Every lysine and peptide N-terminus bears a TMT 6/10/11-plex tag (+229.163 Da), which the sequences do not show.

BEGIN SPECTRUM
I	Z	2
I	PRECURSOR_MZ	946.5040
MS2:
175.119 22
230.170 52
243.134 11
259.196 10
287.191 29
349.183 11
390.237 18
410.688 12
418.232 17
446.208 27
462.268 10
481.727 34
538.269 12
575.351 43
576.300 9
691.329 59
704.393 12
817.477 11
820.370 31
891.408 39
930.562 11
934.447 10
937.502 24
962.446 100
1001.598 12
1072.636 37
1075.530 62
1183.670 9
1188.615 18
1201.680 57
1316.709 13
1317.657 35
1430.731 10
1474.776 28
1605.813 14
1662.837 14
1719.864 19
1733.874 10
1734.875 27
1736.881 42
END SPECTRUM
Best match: GMGTDEAAIIEILSSR (very high)
PTMs: only the fixed ones
Elemental formula: C77[13C]4H139N20[15N]O28S
Mass error: +0.6 ppm
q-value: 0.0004
Matched peaks: [(962.446, "b8"), (1075.530, "b9"), (691.329, "b5"), (1201.680, "y11"), (230.170, "tag ion"), (575.351, "y5"), (891.408, "b7"), (1072.636, "y10"), (1317.657, "b11"), (820.370, "b6"), (287.191, "b1"), (1474.776, "y14"), (937.502, "precursor-H2O(2+)"), (175.119, "y1"), (390.237, "a2"), (1188.615, "b10"), (418.232, "b2"), (1605.813, "y15"), (1316.709, "y12"), (704.393, "y6"), (1001.598, "y9"), (930.562, "y8"), (243.134, "int. IE"), (349.183, "y3"), (817.477, "y7"), (1430.731, "b12"), (259.196, "a1"), (462.268, "y4"), (934.447, "a8"), (1183.670, "y11-H2O"), (576.300, "b4")]

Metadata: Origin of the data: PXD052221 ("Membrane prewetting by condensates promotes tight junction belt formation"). The biological material was derived from Canis lupus familiaris. The sample: strain: MDCK-II. Proteins were digested with trypsin. These spectra were measured on Orbitrap Fusion Lumos.